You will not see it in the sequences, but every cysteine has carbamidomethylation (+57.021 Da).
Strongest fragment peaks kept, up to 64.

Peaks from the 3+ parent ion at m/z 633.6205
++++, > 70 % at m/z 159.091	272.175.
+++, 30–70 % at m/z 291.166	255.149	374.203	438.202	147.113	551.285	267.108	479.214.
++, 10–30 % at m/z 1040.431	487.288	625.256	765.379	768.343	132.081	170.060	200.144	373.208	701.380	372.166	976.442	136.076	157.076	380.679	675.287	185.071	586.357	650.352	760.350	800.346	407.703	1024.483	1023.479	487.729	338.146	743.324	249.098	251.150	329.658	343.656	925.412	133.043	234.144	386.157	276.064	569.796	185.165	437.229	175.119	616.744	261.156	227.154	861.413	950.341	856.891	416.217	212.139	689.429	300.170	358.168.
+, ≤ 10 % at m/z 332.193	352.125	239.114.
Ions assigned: imm W 159.091, a2 272.175, y3 291.166, y4-CH4SO 374.203, y4 438.202, y1 147.113, y5 551.285, int(HE) 267.108, y9 1040.431, y5-CH4SO 487.288, b10++ 625.256, y7 765.379, y14-CH4SO++ 768.343, y7-CH4SO 701.380, y9-CH4SO 976.442, b6++ 380.679, y6-CH4SO 586.357, y6 650.352, b6 760.350, y14++ 800.346, b8++ 487.729, int(HE-H2O) 249.098, int(LH) 251.150, y8 925.412, imm C(cam) 133.043, y2 234.144, int(DC) 276.064, b3 437.229, y8-CH4SO 861.413, y15++ 856.891, b2 300.170, int(HE-CO) 239.114
First choice: WLHEHGVDCDVIM[Oxidation]GSK, 99%
PTMs: oxidation on M13
Formula: C81H123N23O26S2
Share of listed intensity explained: 61%
Order taken from the database: E4-G6

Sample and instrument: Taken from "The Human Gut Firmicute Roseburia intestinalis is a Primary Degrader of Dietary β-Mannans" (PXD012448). The sample under study is from Roseburia intestinalis L1-82. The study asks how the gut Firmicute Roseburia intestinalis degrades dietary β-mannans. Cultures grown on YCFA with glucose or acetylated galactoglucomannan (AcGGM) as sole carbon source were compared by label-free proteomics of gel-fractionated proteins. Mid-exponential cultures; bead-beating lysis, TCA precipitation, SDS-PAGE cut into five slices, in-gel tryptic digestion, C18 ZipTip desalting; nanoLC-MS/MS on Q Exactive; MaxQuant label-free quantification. Recorded for this sample: strain: L1-82; genome: PRJNA30005; medium: YCFA with 0.5% glucose; time: mid-exponential phase. The protease here was trypsin. Precursors were fragmented using HCD; instrument: Q Exactive.